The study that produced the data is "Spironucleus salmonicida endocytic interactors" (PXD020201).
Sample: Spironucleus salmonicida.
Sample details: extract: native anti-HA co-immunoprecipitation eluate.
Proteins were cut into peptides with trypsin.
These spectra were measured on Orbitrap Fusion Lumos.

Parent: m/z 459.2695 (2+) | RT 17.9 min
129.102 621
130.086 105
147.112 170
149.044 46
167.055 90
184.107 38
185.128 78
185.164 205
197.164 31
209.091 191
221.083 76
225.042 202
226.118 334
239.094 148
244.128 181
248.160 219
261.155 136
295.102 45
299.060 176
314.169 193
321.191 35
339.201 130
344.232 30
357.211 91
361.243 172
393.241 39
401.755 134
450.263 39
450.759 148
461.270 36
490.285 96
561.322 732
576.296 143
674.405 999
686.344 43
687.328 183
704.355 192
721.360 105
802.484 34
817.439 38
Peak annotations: 129.10 = y1-H2O; 130.09 = y1-NH3; 147.11 = y1; 185.13 = internal LA; 226.12 = b2-H2O; 244.13 = b2; 248.16 = y2; 314.17 = internal LAE; 339.20 = b3-H2O; 357.21 = b3; 361.24 = y3; 393.24 = y7-NH3++; 401.76 = y7++; 450.26 = precursor-H2O++; 490.29 = y4; 561.32 = y5; 674.41 = y6
Best match: DKLAELTK - 99%
Mods: none
Share of listed intensity explained: 65%
Organism: Spironucleus salmonicida
Precursor neutral mass: 916.524 Da
Stretches of unproven order: none
Probable co-eluting peptide: VLQDSLGGK (2+, m/z 458.76): 261.16 = y3; 461.27 = y5; 576.30 = y6; 704.36 = y7; 817.44 = y8